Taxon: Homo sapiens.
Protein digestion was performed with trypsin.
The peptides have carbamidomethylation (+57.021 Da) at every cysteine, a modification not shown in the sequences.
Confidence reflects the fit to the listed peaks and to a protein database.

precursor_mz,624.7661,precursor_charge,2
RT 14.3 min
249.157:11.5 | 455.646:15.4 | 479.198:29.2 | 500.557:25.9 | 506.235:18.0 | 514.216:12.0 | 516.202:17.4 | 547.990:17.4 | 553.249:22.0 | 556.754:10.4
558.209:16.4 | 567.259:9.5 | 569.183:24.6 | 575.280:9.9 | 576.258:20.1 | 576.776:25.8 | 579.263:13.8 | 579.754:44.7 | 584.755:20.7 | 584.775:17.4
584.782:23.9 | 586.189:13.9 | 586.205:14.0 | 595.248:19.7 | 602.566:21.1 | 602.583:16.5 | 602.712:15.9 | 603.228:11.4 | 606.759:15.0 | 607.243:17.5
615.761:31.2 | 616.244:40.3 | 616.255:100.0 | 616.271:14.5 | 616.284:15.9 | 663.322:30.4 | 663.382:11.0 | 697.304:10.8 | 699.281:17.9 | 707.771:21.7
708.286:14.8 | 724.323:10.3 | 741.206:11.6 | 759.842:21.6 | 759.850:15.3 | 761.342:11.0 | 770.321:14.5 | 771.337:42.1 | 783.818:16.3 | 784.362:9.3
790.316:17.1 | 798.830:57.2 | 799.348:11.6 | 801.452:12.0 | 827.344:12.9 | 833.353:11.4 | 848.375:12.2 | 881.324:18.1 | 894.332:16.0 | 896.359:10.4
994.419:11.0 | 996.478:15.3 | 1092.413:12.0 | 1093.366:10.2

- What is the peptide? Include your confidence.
  RAY(ph)DLAGSCR (near certain)

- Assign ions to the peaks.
  479.198 = y4, 558.209 = a4, 569.183 = b4-NH3, 586.205 = b4, 615.761 = precursor-H2O²⁺, 616.255 = precursor-NH3²⁺, 663.322 = y6, 699.281 = b5, 770.321 = b6, 799.348 = a7, 827.344 = b7, 896.359 = b8-H2O, 1092.413 = y9

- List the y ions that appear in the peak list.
  y4, y6 and y9.